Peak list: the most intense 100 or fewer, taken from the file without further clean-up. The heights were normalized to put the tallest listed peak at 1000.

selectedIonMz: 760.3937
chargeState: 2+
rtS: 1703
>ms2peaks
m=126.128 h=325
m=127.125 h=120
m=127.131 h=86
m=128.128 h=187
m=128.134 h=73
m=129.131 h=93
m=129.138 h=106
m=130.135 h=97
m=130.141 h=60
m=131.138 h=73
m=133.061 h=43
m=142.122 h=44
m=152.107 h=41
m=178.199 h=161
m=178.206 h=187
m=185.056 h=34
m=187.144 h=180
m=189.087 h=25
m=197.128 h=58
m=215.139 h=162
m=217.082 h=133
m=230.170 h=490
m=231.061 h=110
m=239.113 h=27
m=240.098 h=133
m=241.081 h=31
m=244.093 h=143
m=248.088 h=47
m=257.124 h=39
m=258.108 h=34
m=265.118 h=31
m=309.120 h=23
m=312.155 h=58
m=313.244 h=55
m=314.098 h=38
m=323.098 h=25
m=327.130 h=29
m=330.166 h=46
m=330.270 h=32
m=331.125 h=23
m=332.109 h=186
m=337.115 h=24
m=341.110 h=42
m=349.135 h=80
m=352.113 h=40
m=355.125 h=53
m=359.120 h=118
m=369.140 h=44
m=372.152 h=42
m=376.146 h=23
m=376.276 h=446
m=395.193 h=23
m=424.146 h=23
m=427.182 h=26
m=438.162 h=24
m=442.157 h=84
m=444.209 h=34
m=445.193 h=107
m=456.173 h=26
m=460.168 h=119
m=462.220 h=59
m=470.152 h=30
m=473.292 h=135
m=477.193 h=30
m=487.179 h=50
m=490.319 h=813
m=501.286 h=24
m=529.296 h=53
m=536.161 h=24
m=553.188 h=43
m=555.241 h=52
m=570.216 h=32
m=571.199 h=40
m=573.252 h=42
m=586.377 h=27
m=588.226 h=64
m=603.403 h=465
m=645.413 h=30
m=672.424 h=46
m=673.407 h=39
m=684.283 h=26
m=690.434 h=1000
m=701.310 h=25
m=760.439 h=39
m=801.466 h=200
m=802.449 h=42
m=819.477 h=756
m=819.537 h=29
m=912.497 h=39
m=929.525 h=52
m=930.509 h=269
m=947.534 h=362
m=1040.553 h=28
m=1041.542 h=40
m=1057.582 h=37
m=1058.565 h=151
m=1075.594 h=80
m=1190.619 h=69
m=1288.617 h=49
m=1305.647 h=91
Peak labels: 126.13 (reporter), 127.13 (reporter), 127.13 (reporter), 128.13 (reporter), 128.13 (reporter), 129.13 (reporter), 129.14 (reporter), 130.14 (reporter), 130.14 (reporter), 131.14 (reporter), 187.14 (a2), 189.09 (internal-TD-CO), 197.13 (b2-H2O), 215.14 (b2), 217.08 (internal-TD), 230.17 (whole tag), 231.06 (internal-DD), 240.10 (internal-QE-H2O), 244.09 (internal-DQ), 257.12 (internal-QQ), 258.11 (internal-QE), 312.16 (b3-H2O), 314.10 (internal-TDD-H2O), 330.17 (b3), 332.11 (internal-TDD), 359.12 (internal-DDQ), 372.15 (internal-DQQ), 376.28 (y1), 427.18 (b4-H2O), 444.21 (internal-ESLN), 445.19 (b4), 460.17 (internal-TDDQ), 473.29 (y2-NH3), 487.18 (internal-DDQQ), 490.32 (y2), 529.30 (y7-H2O 2+), 555.24 (b5-H2O), 573.25 (b5), 586.38 (y3-NH3), 603.40 (y3), 672.42 (y4-H2O), 673.41 (y4-NH3), 684.28 (b6-NH3), 690.43 (y4), 701.31 (b6), 801.47 (y5-H2O), 802.45 (y5-NH3), 819.48 (y5), 929.53 (y6-H2O), 930.51 (y6-NH3), 947.53 (y6), 1057.58 (y7-H2O), 1058.57 (y7-NH3), 1075.59 (y7), 1190.62 (y8), 1288.62 (y9-NH3), 1305.65 (y9)
Candidates:
#1 ITDDQQESLNK[TMT6plex] (99%)
Molecular formula: C60[13C]4H107N16[15N]O25; Matched intensity: 83%; Species: Mus musculus; Order not fixed by the main ion series: I1-T2

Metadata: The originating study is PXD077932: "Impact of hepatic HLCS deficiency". Organism of origin: Mus musculus. The sample: run type: fraction series; material: liver; genotype: Hlcs floxed; time: 24 h fasted; tmt mix: eGFP-injected control and iCre-injected Hlcs liver knockout; fraction: 13. For digestion, trypsin was used. Instrument = Orbitrap Fusion Lumos; fragmentation = HCD.